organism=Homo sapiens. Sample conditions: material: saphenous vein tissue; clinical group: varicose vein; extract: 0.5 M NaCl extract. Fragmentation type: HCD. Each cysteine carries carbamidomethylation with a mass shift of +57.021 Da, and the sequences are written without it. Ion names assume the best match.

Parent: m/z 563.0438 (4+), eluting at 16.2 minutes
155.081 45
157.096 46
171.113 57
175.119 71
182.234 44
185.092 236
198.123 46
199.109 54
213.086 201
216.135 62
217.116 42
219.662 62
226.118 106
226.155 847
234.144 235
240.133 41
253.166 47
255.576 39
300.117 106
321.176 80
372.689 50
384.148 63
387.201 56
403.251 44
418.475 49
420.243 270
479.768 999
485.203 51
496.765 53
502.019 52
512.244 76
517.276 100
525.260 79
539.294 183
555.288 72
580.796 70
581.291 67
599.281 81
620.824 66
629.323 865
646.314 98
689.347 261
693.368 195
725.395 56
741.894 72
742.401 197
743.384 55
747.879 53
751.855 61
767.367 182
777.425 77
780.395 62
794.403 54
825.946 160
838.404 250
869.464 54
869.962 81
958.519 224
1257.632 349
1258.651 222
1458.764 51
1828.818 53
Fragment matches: 479.768 y9++, 629.323 y12++, 226.155 int PK, 1257.632 y12, 420.243 y4, 689.347 y7, 185.092 a2, 234.144 y2, 958.519 y9, 213.086 b2, 693.368 y13++, 767.367 b8, 825.946 y16++, 300.117 int PSD, 646.314 b13++, 599.281 b6, 869.962 y17++ isotope, 321.176 y3, 777.425 y15++, 512.244 b5, 741.894 y14++, 580.796 y11++, 384.148 b4, 216.135 y2-H2O, 869.464 y17++, 496.765 b10++, 155.081 int PG, 217.116 y2-NH3
Potential peptides:
1. PDGNKSPAPKPSDLRPGDVSSK | 0.99
Mods: none
Matched intensity: 70%
Cleavages seen: 14 of 21
Protein: Caldesmon (CALD1, Q05682)
Position in protein: 754-775